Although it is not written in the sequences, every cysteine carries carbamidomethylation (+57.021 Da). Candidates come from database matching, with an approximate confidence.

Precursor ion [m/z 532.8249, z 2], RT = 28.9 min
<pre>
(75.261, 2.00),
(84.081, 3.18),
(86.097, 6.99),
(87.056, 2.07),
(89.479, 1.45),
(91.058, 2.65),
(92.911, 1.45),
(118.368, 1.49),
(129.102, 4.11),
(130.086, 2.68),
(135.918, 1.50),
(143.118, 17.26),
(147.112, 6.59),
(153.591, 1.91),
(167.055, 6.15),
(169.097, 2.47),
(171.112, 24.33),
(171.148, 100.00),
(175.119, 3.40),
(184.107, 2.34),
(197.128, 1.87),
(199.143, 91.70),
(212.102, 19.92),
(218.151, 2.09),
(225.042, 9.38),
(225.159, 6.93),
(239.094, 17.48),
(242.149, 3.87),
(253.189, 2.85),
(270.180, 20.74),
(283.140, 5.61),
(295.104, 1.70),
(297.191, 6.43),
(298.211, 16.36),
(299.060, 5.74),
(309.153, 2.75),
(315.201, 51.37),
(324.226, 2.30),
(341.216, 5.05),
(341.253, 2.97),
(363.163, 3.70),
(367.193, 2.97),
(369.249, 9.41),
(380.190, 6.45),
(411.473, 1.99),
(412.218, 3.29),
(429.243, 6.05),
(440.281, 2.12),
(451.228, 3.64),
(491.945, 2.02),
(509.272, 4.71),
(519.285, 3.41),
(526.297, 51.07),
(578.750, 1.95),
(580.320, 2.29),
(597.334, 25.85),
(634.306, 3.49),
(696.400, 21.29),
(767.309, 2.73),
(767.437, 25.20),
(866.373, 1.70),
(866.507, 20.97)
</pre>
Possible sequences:
#1 VVVAVAPNPAK [99%]
Theoretical neutral mass: 1063.6390 Da
Explained intensity: 84%
Protein: Phosphopantetheine adenylyltransferase (coaD, A0A0K2GC93)
Measured neutral mass: 1063.635 Da
Marked peaks: 147.112 (y1+) | 218.151 (y2+) | 315.201 (y3+) | 429.243 (y4+) | 526.297 (y5+) | 597.334 (y6+) | 696.400 (y7+) | 767.437 (y8+) | 866.507 (y9+) | 199.143 (b2+) | 298.211 (b3+) | 369.249 (b4+) | 129.102 (y1-H2O+) | 130.086 (y1-NH3+) | 297.191 (y3-H2O+) | 412.218 (y4-NH3+) | 509.272 (y5-NH3+) | 171.148 (a2+) | 341.253 (a4+) | 143.118 (internal VA-CO) | 169.097 (internal AP) | 171.112 (internal VA) | 184.107 (internal PN-CO) | 212.102 (internal PN) | 242.149 (internal AVA) | 270.180 (internal VVA) | 283.140 (internal APN) | 309.153 (internal PNP) | 341.216 (internal VAVA) | 380.190 (internal APNP) | 84.081 (Imm-K-NH3) | 87.056 (Imm-N)

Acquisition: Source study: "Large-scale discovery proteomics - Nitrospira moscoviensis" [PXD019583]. Origin (species): Nitrospira moscoviensis. The sample: run type: fraction series; strain: M-1; genome: NZ_CP011801.1; material: cells; medium: NOB mineral salts medium with nitrite; setting: membrane bioreactor, steady state; extract: soluble protein fraction, high pH reversed-phase fractionated; fraction: high pH fraction 8. The peptides result from digestion with trypsin. The mass spectrometer used for acquisition was Q Exactive.